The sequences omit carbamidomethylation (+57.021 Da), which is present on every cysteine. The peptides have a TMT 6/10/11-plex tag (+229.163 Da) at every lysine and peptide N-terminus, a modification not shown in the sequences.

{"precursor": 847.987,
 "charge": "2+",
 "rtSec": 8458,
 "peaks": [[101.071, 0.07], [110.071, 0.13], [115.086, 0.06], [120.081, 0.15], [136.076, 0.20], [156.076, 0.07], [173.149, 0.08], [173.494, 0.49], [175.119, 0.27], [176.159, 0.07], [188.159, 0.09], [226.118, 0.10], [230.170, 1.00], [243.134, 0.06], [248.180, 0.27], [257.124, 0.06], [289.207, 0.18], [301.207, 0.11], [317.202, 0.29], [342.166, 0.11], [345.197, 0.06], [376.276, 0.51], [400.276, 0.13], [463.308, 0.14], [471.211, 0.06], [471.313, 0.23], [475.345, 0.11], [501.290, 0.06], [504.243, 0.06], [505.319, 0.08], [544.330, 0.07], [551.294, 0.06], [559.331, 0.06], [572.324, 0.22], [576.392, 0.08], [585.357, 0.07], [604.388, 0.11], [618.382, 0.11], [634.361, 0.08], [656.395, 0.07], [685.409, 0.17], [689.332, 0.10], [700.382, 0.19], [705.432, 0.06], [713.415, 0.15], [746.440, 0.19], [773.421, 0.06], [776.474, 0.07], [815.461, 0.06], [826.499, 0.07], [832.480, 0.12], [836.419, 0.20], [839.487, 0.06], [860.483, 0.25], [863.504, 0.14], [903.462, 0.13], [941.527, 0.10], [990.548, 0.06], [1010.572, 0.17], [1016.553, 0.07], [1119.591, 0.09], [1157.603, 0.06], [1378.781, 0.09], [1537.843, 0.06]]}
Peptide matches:
#1 SPSAIFSAELSK (secure)
Mods: only the fixed ones
Molecular formula: C71[13C]8H129N15[15N]2O23
Monoisotopic mass: 1693.9656 Da
Intensity explained: 41%
Bonds covered: 10 of 11
Protein's organism: Sus scrofa
Residues the ladder does not order: P2-S3
Assigned peaks:
ion	m/z
immonium F	120.081
cleaved tag	230.170
a1+	289.207
b1+	317.202
y1+	376.276
y2+	463.308
b3+	501.290
a4+	544.330
b4+	572.324
y3+	576.392
b5+	685.409
y4+	705.432
y5+	776.474
b6+	832.480
y6+	863.504
b8+	990.548
y7+	1010.572
b9+	1119.591
y11+	1378.781
Further peaks fit a co-eluting peptide: AVNAAGLSEYSQDSEAIEVK (3+), giving b2+ 400.276, y2+ 475.345, b4+ 585.357, y3+ 604.388, b5+ 656.395, b6+ 713.415, b7+ 826.499

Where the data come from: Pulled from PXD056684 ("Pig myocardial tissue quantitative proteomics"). This one is from Sus scrofa domesticus. Sample details: strain: Large White; material: myocardial tissue. Peptides were produced with trypsin as the protease. For these measurements the instrument was Orbitrap Fusion and fragmentation was done by HCD.